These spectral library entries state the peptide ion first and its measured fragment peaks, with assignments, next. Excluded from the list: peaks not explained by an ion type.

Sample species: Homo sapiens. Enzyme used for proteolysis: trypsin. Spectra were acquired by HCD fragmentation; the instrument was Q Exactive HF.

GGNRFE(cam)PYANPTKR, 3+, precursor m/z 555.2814
120.081 54 Imm-F
136.075 35 Imm-Y
175.119 65 y1
212.103 11 internal-NP
251.160 37 y4^2+
359.667 16 b6^2+
385.192 24 b4
408.193 34 b7^2+
489.724 17 b8^2+
501.315 100 y4
532.265 19 b5
615.355 64 y5
631.325 15 y10-18^2+
686.397 62 y6
718.319 53 b6
929.485 16 y8-17
946.500 33 y8
978.426 15 b8
1163.531 13 b10
Confidence: 85%